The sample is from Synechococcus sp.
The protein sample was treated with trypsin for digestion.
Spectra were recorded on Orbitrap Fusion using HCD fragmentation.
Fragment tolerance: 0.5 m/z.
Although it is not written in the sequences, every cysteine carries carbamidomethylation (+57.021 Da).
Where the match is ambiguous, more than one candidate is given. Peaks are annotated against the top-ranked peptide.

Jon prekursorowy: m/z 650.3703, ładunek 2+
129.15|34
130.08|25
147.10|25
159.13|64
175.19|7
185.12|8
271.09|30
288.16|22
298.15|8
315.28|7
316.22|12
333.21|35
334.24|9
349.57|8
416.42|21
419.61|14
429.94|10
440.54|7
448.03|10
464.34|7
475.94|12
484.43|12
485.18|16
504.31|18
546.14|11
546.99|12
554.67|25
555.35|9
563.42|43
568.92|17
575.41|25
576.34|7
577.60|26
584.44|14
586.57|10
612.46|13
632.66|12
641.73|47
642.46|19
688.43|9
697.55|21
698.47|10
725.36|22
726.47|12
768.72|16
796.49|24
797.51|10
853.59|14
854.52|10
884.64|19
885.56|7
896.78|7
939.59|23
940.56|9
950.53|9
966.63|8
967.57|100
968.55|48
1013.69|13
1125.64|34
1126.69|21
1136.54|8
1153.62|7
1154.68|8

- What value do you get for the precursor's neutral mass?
  Neutral mass = 2 × (m/z − 1.00728) = 1298.726 Da.

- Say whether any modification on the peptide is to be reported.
  No reportable modification.

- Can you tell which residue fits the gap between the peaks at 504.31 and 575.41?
  The difference is 71.10, which corresponds to alanine (A), residue mass 71.04.

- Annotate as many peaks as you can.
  {"y1": 147.10, "y2": 333.21, "y4": 504.31, "y5": 575.41, "y6": 688.43, "y8": 884.64, "b2": 288.16, "b5": 612.46, "b6": 725.36, "b7": 796.49, "b8": 853.59, "b9": 967.57, "b9(2+)": 484.43, "b10": 1153.62, "y1-18": 129.15, "y2-18": 315.28, "y2-17": 316.22, "b2-17": 271.09, "b9-17": 950.53, "b10-17": 1136.54, "a9": 939.59, "a10": 1125.64, "precursor-18(2+)": 641.73, "imm. W": 159.13, "y5 M+1": 576.34, "b6 M+1": 726.47, "b7 M+1": 797.51, "b8 M+1": 854.52, "y8 M+1": 885.56, "b9 M+1": 968.55}

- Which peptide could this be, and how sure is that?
  MRKPVIAGNWK
Certainty: confident

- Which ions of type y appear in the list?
  y1, y2, y4, y5, y6 and y8.

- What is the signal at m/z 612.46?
  m/z 612.46 corresponds to b5, i.e. the first 5 residues (MRKPV), charge 1+.